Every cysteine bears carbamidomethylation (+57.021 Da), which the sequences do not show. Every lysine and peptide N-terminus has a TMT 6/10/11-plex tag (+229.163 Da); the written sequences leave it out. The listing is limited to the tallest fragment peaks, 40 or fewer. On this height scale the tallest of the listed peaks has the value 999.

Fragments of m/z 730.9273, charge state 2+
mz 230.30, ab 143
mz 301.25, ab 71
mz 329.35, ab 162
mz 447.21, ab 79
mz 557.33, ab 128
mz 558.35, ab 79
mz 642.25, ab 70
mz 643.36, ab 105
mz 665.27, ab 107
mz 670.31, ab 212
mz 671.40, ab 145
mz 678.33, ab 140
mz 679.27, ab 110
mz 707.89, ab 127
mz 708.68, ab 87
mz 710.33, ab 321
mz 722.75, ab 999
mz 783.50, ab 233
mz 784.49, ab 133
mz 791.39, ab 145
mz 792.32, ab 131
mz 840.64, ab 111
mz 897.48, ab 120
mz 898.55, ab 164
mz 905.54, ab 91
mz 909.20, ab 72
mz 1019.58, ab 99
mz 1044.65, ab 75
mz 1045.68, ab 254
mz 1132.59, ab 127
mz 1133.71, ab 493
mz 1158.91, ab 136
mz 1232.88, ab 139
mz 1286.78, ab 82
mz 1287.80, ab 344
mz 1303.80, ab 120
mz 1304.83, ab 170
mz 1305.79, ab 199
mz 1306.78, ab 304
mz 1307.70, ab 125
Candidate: VNNLLGGFIQ(+0.98)R
Certainty: high
Modifications: deamidation on Q10; Elemental formula: C63[13C]4H110N17[15N]O18; Mass error: +3.5 ppm; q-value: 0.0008; From protein: DNA helicase (PAPYR_5678, A0ABQ8ULA4); Location: 1230-1240; Species: Paratrimastix pyriformis
Ions assigned: 301.25 = a1+, 329.35 = b1+, 557.33 = b3+, 642.25 = a4+, 670.31 = b4+, 678.33 = y6+, 722.75 = precursor-NH3++, 783.50 = b5+, 784.49 = b5+ 13C, 791.39 = y7+, 840.64 = b6+, 897.48 = b7+, 1044.65 = b8+, 1132.59 = y10+, 1286.78 = b10+

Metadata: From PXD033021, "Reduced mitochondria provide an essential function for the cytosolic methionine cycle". Organism(s): Paratrimastix pyriformis. Experimental condition: material: cells; tmt channels: differential centrifugation subcellular fractions (LOPIT). Proteins were digested with trypsin. Instrument used: Orbitrap Fusion. Fragmentation used: CID. Fragment masses are of low resolution, good to about 0.5 m/z.